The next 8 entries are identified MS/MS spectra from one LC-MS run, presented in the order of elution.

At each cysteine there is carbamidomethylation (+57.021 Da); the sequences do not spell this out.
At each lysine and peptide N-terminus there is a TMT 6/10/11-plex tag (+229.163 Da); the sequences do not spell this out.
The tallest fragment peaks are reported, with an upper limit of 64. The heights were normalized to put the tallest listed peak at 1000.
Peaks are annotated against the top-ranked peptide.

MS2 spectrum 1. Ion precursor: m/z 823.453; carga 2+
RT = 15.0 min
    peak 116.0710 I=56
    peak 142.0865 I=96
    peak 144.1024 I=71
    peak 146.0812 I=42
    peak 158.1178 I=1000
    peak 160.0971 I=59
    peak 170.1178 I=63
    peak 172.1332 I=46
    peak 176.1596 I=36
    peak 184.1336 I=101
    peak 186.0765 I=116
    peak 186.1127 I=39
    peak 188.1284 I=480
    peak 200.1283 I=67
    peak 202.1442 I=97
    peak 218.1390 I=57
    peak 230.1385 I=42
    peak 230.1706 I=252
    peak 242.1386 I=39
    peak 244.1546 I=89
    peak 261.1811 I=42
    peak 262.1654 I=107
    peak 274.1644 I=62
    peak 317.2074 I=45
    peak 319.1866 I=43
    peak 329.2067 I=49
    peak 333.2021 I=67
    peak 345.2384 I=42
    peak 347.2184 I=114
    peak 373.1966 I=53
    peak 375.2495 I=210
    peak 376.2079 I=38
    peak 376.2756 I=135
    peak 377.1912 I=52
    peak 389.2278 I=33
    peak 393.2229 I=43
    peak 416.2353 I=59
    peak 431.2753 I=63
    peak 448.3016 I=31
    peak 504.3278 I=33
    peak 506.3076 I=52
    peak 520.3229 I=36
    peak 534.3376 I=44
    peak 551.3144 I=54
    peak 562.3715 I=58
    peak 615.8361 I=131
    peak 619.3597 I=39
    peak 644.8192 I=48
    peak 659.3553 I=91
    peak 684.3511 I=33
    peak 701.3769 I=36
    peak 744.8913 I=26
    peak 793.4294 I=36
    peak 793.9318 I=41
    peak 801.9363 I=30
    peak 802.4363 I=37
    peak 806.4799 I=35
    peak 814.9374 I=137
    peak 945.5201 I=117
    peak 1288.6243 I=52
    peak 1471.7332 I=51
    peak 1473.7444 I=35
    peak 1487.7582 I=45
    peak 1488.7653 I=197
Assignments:
ion	m/z
y1 +K	376.28
y3 +NE	619.36
y6 +PTQ	945.52
y7++ +R	551.31
y8++ +E	615.84
b2 +GE	416.24
b4 +ER	701.38
b4-NH3	684.35
p-NH3++	814.94
cleaved tag	230.17
Rank 1: GEERPTQNEK
Confidence: 0.90

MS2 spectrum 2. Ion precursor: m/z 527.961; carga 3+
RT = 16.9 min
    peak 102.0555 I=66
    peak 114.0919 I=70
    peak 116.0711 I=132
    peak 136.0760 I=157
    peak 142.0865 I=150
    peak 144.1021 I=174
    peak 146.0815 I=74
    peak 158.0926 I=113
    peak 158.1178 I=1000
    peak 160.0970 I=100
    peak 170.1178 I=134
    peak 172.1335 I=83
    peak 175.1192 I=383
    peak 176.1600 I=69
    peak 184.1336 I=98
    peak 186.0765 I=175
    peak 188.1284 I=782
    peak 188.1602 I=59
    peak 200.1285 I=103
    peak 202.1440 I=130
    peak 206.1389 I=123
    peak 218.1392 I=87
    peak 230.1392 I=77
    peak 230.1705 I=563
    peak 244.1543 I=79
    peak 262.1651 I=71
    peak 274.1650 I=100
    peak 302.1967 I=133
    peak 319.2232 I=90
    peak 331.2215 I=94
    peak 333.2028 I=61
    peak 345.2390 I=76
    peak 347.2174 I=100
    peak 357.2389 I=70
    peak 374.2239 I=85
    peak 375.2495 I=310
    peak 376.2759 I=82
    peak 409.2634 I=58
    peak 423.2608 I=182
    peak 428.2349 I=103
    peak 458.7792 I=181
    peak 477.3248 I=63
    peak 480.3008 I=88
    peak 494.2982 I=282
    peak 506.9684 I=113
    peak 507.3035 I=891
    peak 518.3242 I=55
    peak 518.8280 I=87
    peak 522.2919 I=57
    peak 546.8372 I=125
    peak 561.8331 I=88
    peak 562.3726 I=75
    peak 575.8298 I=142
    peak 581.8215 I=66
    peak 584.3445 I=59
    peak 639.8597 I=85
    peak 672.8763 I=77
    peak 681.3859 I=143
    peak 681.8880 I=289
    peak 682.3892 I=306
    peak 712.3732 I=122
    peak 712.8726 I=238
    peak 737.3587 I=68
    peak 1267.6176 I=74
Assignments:
ion	m/z
y1 +R	175.12
y6	737.36
b3++ +EKE	423.26
b4++ +A	458.78
b5++ +A	494.30
b6++ +Y	575.83
b7++ +Q	639.86
y1-NH3	158.09
a1	331.22
E immonium	102.06
Y immonium	136.08
cleaved tag	230.17
Rank 1: EKEAAYQER
Confidence: 0.99

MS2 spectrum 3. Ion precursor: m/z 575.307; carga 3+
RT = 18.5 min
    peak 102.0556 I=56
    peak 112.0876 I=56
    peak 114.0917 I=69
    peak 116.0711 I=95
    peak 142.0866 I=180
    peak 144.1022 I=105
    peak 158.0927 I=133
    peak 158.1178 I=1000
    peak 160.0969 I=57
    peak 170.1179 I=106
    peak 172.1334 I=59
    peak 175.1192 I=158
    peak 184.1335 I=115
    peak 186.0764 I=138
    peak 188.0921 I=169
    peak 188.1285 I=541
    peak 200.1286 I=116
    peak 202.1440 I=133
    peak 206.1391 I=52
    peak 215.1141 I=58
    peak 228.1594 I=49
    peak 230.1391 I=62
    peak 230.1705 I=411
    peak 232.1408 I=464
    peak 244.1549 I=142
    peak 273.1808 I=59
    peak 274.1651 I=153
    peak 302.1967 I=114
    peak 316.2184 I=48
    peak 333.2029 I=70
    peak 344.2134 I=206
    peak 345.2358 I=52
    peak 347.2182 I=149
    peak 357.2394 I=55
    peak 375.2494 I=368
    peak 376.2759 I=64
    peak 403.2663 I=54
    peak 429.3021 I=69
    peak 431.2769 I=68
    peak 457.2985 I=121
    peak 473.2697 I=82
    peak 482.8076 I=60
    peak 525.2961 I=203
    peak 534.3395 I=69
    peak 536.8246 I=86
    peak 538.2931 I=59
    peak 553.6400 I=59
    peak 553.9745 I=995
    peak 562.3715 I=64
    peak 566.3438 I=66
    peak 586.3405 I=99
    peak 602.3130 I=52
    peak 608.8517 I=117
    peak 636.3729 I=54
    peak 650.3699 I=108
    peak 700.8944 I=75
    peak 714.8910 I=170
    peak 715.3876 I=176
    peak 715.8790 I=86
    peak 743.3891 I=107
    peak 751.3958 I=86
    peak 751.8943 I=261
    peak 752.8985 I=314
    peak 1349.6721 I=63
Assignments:
ion	m/z
y1 +R	175.12
y2 +G	232.14
b1 +N	344.21
b2 +I	457.30
b3 +E	586.34
b4 +E	715.39
b5++ +K	536.82
b7++ +SG	608.85
y1-NH3	158.09
y2-NH3	215.11
a1	316.22
a2	429.30
p-CH4SO+++	553.97
E immonium	102.06
R-NH3 immonium	112.09
cleaved tag	230.17
Rank 1: NIEEKSGM[Oxidation]EGR
Confidence: 0.99

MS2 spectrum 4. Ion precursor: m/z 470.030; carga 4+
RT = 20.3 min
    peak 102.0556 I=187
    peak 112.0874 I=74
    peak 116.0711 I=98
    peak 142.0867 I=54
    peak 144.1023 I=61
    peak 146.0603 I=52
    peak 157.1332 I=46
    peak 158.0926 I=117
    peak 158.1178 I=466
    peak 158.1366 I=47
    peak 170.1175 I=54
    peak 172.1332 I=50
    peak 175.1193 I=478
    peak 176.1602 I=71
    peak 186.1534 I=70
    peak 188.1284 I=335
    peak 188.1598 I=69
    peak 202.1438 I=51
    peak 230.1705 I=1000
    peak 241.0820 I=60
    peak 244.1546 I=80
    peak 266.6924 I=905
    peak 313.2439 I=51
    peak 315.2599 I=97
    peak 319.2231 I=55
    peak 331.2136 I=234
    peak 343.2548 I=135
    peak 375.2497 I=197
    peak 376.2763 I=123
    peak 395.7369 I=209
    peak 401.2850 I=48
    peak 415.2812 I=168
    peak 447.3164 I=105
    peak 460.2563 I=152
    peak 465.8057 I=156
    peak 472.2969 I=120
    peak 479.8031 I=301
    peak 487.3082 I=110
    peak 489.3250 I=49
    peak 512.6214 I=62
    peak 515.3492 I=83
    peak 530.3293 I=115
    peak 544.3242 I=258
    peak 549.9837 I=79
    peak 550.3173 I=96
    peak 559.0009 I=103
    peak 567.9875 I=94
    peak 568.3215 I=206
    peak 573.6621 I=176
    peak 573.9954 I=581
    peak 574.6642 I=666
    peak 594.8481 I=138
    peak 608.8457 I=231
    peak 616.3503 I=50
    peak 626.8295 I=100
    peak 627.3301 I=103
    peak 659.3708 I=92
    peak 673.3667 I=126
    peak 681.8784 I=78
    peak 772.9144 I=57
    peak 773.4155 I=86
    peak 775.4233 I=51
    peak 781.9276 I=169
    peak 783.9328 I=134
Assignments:
ion	m/z
y1 +R	175.12
y2++ +K	266.69
y3++ +E	331.21
y4++ +E	395.74
y5++ +E	460.26
b1 +I	343.25
b2 +E	472.30
b3++ +K	415.28
b4++ +E	479.80
b5++ +E	544.32
b6++ +E	608.85
b7++ +E	673.37
y1-NH3	158.09
y2-NH3	515.35
a1	315.26
int. EKE	616.35
E immonium	102.06
R-NH3 immonium	112.09
cleaved tag	230.17
Rank 1: IEKEEEEKR
Confidence: 0.99

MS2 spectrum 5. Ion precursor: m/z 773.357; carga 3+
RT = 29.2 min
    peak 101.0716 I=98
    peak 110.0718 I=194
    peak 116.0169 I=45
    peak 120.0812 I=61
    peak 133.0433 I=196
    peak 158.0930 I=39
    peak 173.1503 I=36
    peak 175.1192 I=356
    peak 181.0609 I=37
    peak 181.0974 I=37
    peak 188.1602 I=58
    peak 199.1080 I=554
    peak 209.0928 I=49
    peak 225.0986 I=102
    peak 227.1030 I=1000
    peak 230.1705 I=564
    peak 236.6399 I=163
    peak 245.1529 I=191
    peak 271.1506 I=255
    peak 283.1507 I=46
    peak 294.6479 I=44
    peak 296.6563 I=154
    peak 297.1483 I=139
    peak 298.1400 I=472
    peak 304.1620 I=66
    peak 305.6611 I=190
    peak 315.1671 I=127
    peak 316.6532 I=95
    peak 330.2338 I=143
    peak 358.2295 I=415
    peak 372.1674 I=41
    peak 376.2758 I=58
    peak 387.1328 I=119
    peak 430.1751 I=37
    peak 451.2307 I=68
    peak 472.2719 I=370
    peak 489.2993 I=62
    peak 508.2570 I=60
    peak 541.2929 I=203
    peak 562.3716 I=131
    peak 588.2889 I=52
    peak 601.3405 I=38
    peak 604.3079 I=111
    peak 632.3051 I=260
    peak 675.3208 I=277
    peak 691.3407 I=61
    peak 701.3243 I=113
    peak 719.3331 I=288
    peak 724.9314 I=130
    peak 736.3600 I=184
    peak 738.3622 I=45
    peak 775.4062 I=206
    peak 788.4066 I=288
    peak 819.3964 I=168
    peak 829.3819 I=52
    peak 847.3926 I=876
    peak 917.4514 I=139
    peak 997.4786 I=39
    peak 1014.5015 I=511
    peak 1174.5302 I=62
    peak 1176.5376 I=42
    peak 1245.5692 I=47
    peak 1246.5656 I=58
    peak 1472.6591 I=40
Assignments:
ion	m/z
y1 +R	175.12
y2 +E	304.16
y3 +F	451.23
y4 +H	588.29
y4++	294.65
y5 +S	675.32
y6 +I	788.41
y7 +E	917.45
y8 +P	1014.50
y9 +C	1174.53
y10 +A	1245.57
b1 +Q	358.23
b2 +N	472.27
b3 +C	632.31
b4 +S	719.33
b5 +Q	847.39
y1-NH3	158.09
y8-NH3	997.48
b4-H2O	701.32
b5-H2O	829.38
a1	330.23
a3	604.31
a4	691.34
a5	819.40
int. PE-CO	199.11
int. PE-H2O	209.09
int. SH	225.10
int. PE	227.10
int. PEA	298.14
int. SHF	372.17
int. CPE	387.13
Q immonium	101.07
H immonium	110.07
F immonium	120.08
C(cam) immonium	133.04
cleaved tag	230.17
y10 13C	1246.57
Rank 1: QNCSQPEACPEISHFER
Confidence: 0.99

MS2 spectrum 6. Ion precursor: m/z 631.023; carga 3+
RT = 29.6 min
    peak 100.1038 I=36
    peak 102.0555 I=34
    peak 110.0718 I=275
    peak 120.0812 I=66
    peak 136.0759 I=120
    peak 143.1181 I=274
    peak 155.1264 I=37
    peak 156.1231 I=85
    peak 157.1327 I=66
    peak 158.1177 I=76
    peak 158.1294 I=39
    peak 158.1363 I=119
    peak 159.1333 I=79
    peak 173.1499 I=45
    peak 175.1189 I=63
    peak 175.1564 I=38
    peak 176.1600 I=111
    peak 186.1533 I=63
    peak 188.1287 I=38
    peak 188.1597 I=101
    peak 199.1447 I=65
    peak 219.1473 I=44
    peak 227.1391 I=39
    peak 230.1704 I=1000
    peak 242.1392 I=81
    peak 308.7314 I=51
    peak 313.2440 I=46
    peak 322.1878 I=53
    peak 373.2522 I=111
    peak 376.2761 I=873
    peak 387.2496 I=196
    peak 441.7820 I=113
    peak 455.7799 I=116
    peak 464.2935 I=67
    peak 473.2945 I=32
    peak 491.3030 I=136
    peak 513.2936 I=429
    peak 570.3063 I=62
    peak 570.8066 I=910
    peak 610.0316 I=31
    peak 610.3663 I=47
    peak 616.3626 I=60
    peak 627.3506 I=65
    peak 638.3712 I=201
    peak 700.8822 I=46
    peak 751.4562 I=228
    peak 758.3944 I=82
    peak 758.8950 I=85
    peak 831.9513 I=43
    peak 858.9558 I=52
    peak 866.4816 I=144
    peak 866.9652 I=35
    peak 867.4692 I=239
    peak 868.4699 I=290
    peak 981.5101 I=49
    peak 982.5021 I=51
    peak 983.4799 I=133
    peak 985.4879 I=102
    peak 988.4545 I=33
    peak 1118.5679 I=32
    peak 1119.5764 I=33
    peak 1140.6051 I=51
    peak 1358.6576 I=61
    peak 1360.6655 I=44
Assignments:
ion	m/z
y1 +K	376.28
y2 +D	491.30
y3 +F	638.37
y4 +I	751.46
y5 +D	866.48
y6 +D	981.51
y7 +H	1118.57
b3++ +GKE	387.25
b4++ +H	455.78
b5++ +D	513.29
b6 +D	1140.61
b6++	570.81
b7++ +I	627.35
b8++ +F	700.88
b9++ +D	758.39
y2-H2O	473.29
E immonium	102.06
H immonium	110.07
F immonium	120.08
cleaved tag	230.17
b9++ 13C	758.90
y7 13C	1119.58
Rank 1: GKEHDDIFDK
Confidence: 0.99

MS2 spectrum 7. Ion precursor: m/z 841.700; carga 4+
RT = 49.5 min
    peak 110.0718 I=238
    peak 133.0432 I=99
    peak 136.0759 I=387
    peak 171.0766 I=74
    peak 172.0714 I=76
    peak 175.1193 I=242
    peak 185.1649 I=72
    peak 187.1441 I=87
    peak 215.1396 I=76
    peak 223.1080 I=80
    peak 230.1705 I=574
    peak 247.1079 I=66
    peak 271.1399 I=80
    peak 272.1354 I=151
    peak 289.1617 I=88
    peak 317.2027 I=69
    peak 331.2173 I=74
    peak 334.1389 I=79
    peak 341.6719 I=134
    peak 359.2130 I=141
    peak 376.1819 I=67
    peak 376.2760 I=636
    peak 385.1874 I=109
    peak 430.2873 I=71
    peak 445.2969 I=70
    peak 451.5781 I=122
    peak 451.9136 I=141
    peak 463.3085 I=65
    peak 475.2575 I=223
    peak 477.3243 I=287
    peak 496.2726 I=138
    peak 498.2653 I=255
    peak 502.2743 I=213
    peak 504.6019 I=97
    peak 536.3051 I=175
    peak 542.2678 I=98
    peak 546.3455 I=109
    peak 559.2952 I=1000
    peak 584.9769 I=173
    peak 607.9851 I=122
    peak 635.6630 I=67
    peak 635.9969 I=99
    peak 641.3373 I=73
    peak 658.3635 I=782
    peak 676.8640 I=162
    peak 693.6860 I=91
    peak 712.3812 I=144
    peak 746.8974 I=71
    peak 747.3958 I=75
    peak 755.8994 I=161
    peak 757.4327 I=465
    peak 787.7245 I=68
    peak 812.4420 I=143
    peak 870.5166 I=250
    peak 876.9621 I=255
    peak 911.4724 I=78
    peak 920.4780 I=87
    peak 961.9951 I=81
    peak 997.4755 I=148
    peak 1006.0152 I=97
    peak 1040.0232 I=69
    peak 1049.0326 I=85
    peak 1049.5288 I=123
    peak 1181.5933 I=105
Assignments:
ion	m/z
y1 +R	175.12
y2 +N	289.16
y4 +NV	502.27
y5 +G	559.30
y6 +V	658.36
y7 +V	757.43
y8 +L	870.52
b1 +E	359.21
b2 +H	496.27
b4++ +GE	341.67
b5++ +S	385.19
b7 +LD	997.48
y2-NH3	272.14
y5-NH3	542.27
y6-NH3	641.34
b5-H2O++	376.18
a1	331.22
int. GN	172.07
int. TL-CO	187.14
int. TL	215.14
int. VGN	271.14
H immonium	110.07
Y immonium	136.08
cleaved tag	230.17
Rank 1: EHGESLDKASIESTSSYTLLVVGNVNR
Confidence: 0.90

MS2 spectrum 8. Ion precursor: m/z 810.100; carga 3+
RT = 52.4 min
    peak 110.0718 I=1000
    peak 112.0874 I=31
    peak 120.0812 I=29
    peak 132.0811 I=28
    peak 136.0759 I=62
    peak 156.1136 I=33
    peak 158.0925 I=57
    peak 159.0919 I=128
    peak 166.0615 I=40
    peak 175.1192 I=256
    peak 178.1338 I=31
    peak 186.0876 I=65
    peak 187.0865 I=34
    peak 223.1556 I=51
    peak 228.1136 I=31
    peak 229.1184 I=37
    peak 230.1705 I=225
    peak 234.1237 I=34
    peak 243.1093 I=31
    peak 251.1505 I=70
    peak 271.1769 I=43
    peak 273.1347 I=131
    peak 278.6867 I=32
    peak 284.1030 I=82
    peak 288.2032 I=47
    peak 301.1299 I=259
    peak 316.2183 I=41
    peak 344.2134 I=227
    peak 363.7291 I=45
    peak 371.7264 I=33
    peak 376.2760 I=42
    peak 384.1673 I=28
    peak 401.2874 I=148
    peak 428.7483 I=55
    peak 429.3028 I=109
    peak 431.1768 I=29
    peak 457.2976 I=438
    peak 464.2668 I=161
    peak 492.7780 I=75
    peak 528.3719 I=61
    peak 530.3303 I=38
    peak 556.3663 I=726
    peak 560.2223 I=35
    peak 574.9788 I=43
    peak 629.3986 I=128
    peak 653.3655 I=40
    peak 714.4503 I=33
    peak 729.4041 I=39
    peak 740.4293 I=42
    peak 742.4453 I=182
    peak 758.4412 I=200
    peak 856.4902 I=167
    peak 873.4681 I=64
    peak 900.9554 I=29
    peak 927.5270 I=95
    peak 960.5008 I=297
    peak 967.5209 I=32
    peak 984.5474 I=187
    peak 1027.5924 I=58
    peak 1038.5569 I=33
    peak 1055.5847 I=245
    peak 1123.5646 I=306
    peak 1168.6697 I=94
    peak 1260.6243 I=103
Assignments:
ion	m/z
y1 +R	175.12
y2 +I	288.20
y3 +I	401.29
y4 +E	530.33
y5 +V	629.40
y6 +E	758.44
y7 +D	873.47
y8 +S	960.50
y9 +Y	1123.56
y10 +H	1260.62
b1 +N	344.21
b2 +L	457.30
b3 +V	556.37
b4 +W	742.45
b5 +N	856.49
b6 +A	927.53
b7 +G	984.55
b8 +A	1055.58
b9 +L	1168.67
b10++ +H	653.37
y1-NH3	158.09
y2-NH3	271.18
y6-H2O	740.43
b7-NH3	967.52
b8-NH3	1038.56
a1	316.22
a2	429.30
a3	528.37
a4	714.45
a8	1027.59
int. NA	186.09
int. LH-CO	223.16
int. EV	229.12
int. NAG	243.11
int. LH	251.15
int. WN-CO	273.13
int. WN	301.13
int. SDEV	431.18
H immonium	110.07
R-NH3 immonium	112.09
Y immonium	136.08
W immonium	159.09
cleaved tag	230.17
Rank 1: NLVWNAGALHYSDEVEIIR
Confidence: 0.99

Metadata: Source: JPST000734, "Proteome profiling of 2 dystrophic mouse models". Sample species: Mus musculus. The sample: strain: C57BL/6 background; material: tibialis anterior muscle; health: mixed: healthy and Duchenne muscular dystrophy models; time: 16 weeks of age; multiplexed genotypes: wild type, mdx, mdx52 (3 mice each); fraction: IEF fraction 65. Peptides were produced with trypsin as the protease. Instrument and fragmentation method: Q Exactive, HCD.